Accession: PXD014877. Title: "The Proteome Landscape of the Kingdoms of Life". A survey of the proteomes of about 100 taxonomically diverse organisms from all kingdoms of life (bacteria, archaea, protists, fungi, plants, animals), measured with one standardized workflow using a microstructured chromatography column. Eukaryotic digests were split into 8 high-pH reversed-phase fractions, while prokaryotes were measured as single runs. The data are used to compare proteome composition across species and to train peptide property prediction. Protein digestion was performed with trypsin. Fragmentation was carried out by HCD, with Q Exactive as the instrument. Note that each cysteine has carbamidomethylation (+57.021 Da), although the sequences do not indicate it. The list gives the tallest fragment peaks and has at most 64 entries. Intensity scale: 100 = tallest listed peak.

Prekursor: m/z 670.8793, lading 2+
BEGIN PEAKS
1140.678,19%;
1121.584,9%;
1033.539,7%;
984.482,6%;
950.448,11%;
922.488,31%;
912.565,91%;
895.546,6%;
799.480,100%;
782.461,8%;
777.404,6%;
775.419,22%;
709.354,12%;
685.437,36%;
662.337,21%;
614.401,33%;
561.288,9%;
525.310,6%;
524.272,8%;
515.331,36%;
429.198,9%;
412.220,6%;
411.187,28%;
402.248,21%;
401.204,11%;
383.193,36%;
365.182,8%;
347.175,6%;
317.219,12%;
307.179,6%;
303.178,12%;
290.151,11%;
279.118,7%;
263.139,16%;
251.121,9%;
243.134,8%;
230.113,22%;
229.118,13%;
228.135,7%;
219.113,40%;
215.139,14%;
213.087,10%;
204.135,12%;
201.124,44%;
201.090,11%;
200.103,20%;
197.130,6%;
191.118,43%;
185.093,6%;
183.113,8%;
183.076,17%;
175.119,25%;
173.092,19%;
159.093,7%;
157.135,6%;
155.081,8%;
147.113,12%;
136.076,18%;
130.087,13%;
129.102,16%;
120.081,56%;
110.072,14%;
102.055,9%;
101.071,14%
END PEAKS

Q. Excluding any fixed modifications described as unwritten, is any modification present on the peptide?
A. Yes, it bears deamidation on N3.

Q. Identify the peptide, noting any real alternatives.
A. EAN[+0.9840]LLNAVIVQR
Match probability: 99%

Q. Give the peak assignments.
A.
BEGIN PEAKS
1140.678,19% y10;
1121.584,9% unknown;
1033.539,7% unknown;
984.482,6% unknown;
950.448,11% unknown;
922.488,31% b9-NH3;
912.565,91% y8;
895.546,6% y8-NH3;
799.480,100% y7;
782.461,8% y7-NH3;
777.404,6% unknown;
775.419,22% unknown;
709.354,12% b7-H2O;
685.437,36% y6;
662.337,21% unknown;
614.401,33% y5;
561.288,9% unknown;
525.310,6% unknown;
524.272,8% b5-H2O;
515.331,36% y4;
429.198,9% b4;
412.220,6% unknown;
411.187,28% b4-H2O;
402.248,21% y3;
401.204,11% a4;
383.193,36% unknown;
365.182,8% unknown;
347.175,6% unknown;
317.219,12% unknown;
307.179,6% unknown;
303.178,12% y2;
290.151,11% unknown;
279.118,7% unknown;
263.139,16% unknown;
251.121,9% unknown;
243.134,8% unknown;
230.113,22% unknown;
229.118,13% internal N[+0.9840]L;
228.135,7% internal LN;
219.113,40% unknown;
215.139,14% unknown;
213.087,10% unknown;
204.135,12% unknown;
201.124,44% internal N[+0.9840]L-CO;
201.090,11% b2;
200.103,20% unknown;
197.130,6% unknown;
191.118,43% unknown;
185.093,6% unknown;
183.113,8% unknown;
183.076,17% b2-H2O;
175.119,25% y1;
173.092,19% a2;
159.093,7% unknown;
157.135,6% unknown;
155.081,8% unknown;
147.113,12% unknown;
136.076,18% unknown;
130.087,13% unknown;
129.102,16% unknown;
120.081,56% unknown;
110.072,14% unknown;
102.055,9% a1;
101.071,14% imm(Q)
END PEAKS

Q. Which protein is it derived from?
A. NSFL1 cofactor p47 (NSFL1C, Q5ZK10, Gallus gallus), residues 356 to 367; it is shared, with other genes numbering 6.

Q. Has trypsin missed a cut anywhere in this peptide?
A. Count: 0.